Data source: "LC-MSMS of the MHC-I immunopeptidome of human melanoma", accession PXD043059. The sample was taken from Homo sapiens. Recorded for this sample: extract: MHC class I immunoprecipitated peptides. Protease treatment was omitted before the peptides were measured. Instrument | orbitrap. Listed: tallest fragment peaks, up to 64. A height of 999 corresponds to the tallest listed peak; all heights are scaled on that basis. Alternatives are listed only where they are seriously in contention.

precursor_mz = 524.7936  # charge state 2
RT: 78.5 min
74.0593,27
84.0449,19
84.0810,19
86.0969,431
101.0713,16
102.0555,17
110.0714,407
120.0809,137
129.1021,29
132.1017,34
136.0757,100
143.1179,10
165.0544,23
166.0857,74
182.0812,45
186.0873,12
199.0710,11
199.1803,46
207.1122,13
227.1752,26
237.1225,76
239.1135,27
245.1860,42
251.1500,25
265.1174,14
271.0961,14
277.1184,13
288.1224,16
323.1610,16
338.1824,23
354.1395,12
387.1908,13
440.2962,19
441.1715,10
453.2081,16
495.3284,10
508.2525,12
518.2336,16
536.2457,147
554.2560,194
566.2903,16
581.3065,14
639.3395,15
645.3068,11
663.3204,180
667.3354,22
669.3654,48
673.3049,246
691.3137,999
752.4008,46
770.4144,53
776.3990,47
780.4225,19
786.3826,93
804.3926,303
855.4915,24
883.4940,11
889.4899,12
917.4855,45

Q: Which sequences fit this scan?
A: HTDSLHLLI
Est. probability: 99%

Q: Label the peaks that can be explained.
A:
  132.10 y1+
  245.19 y2+
  495.33 y4+
  239.11 b2+
  354.14 b3+
  441.17 b4+
  554.26 b5+
  691.31 b6+
  804.39 b7+
  917.49 b8+
  227.18 y2-H2O+
  536.25 b5-H2O+
  673.30 b6-H2O+
  786.38 b7-H2O+
  663.32 a6+
  776.40 a7+
  889.49 a8+
  251.15 LH internal
  338.18 SLH internal
  453.21 DSLH internal
  74.06 imm(T)
  86.10 imm(L/I)
  110.07 imm(H)

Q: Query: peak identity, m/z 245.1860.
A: The ion y2+ gives the peak at m/z 245.1860; it corresponds to the last 2 residues (LI), charge 1+.

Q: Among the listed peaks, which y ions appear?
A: y1, y2 and y4.